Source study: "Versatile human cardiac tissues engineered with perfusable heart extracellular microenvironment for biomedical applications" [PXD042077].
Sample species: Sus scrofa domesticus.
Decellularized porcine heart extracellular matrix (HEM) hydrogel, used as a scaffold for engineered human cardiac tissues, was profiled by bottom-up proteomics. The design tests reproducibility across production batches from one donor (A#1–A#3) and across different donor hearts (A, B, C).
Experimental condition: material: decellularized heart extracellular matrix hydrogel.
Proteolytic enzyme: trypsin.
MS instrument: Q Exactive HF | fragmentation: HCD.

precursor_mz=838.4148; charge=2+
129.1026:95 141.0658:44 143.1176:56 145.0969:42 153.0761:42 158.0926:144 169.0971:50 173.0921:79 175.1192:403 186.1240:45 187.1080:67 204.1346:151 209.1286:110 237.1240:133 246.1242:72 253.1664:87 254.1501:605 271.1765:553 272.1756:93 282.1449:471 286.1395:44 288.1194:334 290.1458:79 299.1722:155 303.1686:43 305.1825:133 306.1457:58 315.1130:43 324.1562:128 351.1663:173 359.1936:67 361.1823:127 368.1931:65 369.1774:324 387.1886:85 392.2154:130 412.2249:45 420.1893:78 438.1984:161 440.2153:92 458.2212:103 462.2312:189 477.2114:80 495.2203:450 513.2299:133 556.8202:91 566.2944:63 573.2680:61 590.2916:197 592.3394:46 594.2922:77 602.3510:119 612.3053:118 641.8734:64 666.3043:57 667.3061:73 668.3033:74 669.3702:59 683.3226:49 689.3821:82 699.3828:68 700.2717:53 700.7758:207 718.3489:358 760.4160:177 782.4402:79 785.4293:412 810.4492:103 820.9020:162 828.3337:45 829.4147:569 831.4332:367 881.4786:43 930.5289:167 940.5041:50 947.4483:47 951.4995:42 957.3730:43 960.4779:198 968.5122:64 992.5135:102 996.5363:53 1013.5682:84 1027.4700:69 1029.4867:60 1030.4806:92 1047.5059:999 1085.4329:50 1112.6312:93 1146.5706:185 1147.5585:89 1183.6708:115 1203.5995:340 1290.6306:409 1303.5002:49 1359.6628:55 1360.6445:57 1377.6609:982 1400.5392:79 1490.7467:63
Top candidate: (cam)-QLSSGVSEIQQTADR, probability 70%
Measured neutral mass: 1674.815 Da
Ion assignments:
internal TA-CO 145.10
a1 158.09
internal VS-H2O 169.10
internal TA 173.09
y1 175.12
internal VS 187.11
a2 271.18
b2-NH3 282.14
internal TAD 288.12
y2 290.15
b2 299.17
y3 361.18
b3-H2O 368.19
b3-NH3 369.18
y4 462.23
b5-NH3 513.23
y5-NH3 573.27
y5 590.29
b6-NH3 612.31
y6 718.35
parent-H2O^2 829.41
y7 831.43
y8 960.48
y9-NH3 1030.48
y9 1047.51
y10 1146.57
y11 1203.60
y12 1290.63
y13-H2O 1359.66
y13-NH3 1360.64
y13 1377.66
y14 1490.75